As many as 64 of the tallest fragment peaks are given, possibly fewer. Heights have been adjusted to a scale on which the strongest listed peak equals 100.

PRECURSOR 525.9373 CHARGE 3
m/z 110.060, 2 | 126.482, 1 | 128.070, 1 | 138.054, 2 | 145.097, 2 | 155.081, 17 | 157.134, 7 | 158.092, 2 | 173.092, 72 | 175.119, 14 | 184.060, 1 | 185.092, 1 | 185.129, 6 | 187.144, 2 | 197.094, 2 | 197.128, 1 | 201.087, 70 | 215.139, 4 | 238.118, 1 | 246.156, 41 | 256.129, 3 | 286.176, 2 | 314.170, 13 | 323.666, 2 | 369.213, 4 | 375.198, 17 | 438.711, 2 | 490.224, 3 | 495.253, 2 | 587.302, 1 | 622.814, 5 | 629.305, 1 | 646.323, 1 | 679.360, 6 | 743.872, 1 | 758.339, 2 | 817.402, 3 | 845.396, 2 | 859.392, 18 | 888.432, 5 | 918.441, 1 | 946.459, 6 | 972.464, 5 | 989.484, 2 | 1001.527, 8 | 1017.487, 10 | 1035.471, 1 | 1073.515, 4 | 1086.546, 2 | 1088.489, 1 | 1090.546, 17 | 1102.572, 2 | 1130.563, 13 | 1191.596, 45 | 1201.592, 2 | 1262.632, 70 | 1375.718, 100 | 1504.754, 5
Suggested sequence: AELATTITERDEAR
Match confidence: very high
Modifications: none
Molecular formula: C64H110N20O26
Calculated monoisotopic mass: 1574.7900 Da
Observed mass: 1574.790 Da
Residues whose order the peaks leave open: T8-E9
Fragment matches:
int LA-CO	157.134
y1-NH3	158.092
a2	173.092
y1	175.119
int LA	185.129
int TI-CO	187.144
int TI-H2O	197.128
b2	201.087
int TI	215.139
y2	246.156
a3	286.176
b3	314.170
y5++	323.666
y3	375.198
y7++	438.711
y4	490.224
y8++	495.253
b6	587.302
y11-H2O++	622.814
y5-NH3	629.305
y5	646.323
y12-H2O++	679.360
y13-H2O++	743.872
y6-NH3	758.339
y7-NH3	859.392
y8-NH3	972.464
y9-NH3	1073.515
y9	1090.546
y10	1191.596
b11	1201.592
y11	1262.632
y12	1375.718
y13	1504.754

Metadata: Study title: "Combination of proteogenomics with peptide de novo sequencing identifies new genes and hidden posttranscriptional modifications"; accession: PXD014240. In terms of species, the sample is from Sordaria macrospora. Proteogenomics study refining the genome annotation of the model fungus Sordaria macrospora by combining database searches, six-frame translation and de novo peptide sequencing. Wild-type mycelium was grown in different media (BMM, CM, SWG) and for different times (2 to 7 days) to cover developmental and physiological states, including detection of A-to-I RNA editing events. Experimental condition: strain: R19027 (wild type); genotype: wild type; genome: PRJNA391581; material: mycelium; time: 7 days; medium: BMM liquid medium; method: trypsin digestion, pH 8. Cleaved with trypsin.